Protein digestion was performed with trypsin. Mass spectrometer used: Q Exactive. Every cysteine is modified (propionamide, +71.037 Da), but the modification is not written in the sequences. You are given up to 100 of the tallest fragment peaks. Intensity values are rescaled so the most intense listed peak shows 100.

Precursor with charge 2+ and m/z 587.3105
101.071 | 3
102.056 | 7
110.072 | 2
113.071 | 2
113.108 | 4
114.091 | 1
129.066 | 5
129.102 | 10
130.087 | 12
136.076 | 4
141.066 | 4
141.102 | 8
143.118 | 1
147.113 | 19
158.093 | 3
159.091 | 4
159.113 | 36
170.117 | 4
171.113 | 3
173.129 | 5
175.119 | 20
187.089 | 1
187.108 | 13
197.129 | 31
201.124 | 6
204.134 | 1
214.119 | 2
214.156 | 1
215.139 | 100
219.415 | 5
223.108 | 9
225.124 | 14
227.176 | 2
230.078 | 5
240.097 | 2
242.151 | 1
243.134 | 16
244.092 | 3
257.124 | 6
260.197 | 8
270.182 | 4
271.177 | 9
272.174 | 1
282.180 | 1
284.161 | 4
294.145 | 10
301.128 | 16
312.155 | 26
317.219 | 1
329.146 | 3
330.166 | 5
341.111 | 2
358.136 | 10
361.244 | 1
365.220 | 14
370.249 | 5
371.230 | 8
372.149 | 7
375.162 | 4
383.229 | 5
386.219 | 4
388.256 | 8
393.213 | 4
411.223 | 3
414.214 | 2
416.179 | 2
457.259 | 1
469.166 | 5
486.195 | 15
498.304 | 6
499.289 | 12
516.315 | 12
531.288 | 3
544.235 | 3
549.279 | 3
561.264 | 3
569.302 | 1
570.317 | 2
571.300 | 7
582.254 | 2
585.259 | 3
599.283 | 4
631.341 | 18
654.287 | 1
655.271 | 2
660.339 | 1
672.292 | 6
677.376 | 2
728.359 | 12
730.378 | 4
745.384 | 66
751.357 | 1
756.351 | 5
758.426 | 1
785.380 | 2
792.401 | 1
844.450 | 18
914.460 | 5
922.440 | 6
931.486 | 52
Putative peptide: ELSVNDQQIK
Reliability: firm, 99%
Formula: C49H84N14O19
Calculated monoisotopic mass: 1172.6037 Da
Order taken from the database: E1-L2
Fragment matches:
ion	m/z
a2	215.139
y6	745.384
y8	931.486
int. SV-28	159.113
b3-18	312.155
y1	147.113
y7	844.450
y5	631.341
b2	243.134
int. NDQQ	486.195
b2-18	225.124
int. SV	187.108
y6-17	728.359
y4	516.315
y4-17	499.289
y1-17	130.087
y1-18	129.102
int. NDQ	358.136
y3	388.256
y2	260.197
y3-17	371.230
a1	102.056
int. DQQ	372.149
int. QQ	257.124
int. LS	201.124
y4-18	498.304
int. ND	230.078
int. LS-28	173.129
y8-17	914.460
b3	330.166
b4-18	411.223
Imm-Q	101.071
int. DQ	244.092
int. VND	329.146
y7-17^2+	414.214
int. VN	214.119
int. SVND	416.179
int. QI-28	214.156
int. QI	242.151